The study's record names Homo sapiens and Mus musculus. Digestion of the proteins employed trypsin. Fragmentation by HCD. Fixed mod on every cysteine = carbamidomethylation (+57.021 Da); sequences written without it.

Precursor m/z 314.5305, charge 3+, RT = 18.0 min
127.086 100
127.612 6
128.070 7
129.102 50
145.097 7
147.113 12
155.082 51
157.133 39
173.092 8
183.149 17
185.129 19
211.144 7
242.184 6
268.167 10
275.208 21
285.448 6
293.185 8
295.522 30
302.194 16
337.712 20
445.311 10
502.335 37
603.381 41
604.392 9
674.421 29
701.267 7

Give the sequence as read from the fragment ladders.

The precursor, m/z 314.5305 with charge state 3+, has neutral mass 940.570 Da.

Beginning at water plus a proton (19.018), read the y ions from the C-terminus:
y1 147.113: +128.095 = K
y2 275.208: +128.095 = K
y4 445.311: +170.103 = a gap (could be A + V, or G + L/I, in either order)
y5 502.335: +57.024 = G
y6 603.381: +101.046 = T
y7 674.421: +71.040 = A
From: last y ion; to: whole peptide (MH+); difference: 267.16 = a stretch that the mass alone does not identify

b ladder as read from the N-terminus, with a proton (1.007) as the base:
b2 155.082: +154.075 = a gap (could be G + P, in either order)
b3 268.167: +113.085 = L/I

These singly charged ions give only part of the sequence: [gap 154.075]LATG[gap 170.103]KK. Leu and Ile weigh the same, so both are written L.

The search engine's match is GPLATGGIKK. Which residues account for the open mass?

GP weighs 154.074, for the gap of 154.075.
GI weighs 170.106, for the gap of 170.103.
The whole peptide comes to 940.571 Da, against 940.570 measured.

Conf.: 99%
Annotation: 127.09 is a(2) | 129.10 is y(1)-H2O | 145.10 is internal AT-CO | 147.11 is y(1) | 155.08 is b(2) | 157.13 is internal LA-CO | 173.09 is internal AT | 183.15 is internal PL-CO | 185.13 is internal LA | 211.14 is internal PL | 242.18 is internal IK | 268.17 is b(3) | 275.21 is y(2) | 293.19 is y(6)-H2O++ | 295.52 is y(9)+++ | 302.19 is y(6)++ | 337.71 is y(7)++ | 445.31 is y(4) | 502.34 is y(5) | 603.38 is y(6) | 674.42 is y(7)